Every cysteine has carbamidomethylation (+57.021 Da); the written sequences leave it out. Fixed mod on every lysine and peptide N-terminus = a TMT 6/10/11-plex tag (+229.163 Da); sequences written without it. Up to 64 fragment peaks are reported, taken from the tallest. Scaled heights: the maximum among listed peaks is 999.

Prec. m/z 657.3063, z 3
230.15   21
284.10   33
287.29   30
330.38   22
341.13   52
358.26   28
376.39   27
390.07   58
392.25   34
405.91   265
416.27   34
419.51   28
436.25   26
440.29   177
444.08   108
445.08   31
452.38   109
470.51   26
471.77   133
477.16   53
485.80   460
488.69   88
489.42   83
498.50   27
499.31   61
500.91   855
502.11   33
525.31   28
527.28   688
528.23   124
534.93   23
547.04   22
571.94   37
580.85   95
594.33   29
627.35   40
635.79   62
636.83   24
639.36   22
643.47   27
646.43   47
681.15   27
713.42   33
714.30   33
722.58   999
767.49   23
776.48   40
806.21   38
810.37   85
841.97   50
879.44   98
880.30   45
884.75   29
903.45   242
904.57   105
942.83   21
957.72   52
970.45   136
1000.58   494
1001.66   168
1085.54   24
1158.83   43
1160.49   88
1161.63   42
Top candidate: CHPGECPPCVQMLR 0.99
Mods: only the fixed ones; Explained intensity: 73%; Bond coverage: 8 of 13; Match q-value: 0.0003; Source protein: NF-X1-type zinc finger protein NFXL1 (NFXL1, Q6ZNB6); Location: 721-734
Ions assigned: y(12)^2 at 722.58, y(8)^2 at 500.91, b(2) at 527.28, y(8) at 1000.58, b(6)^2 at 485.80, b(5)^2 at 405.91, y(7) at 903.45, y(8) iso1 at 1001.66, b(6) at 970.45, b(2) iso1 at 528.23, y(7)^2 at 452.38, y(7) iso1 at 904.57, y(9)^2 at 580.85, y(9) at 1160.49, b(5) at 810.37, a(2) at 499.31, b(4)^2 at 341.13, b(12)^2 at 841.97, y(5) at 646.43, y(9) iso1 at 1161.63, b(11)^2 at 776.48

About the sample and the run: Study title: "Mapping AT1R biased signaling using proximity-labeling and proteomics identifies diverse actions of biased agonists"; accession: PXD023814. The sample analysed here came from Homo sapiens. Recorded for this sample: material: cells (streptavidin-enriched proximity-labeled proteins); genotype: doxycycline-inducible AT1R-APEX overexpression; extract: biotin-streptavidin enrichment; method: TMT multiplexed labeling, Orbitrap. Proteolytic enzyme: trypsin. Spectra were acquired by CID fragmentation. Low-resolution MS/MS; allow 0.5 m/z on fragment masses.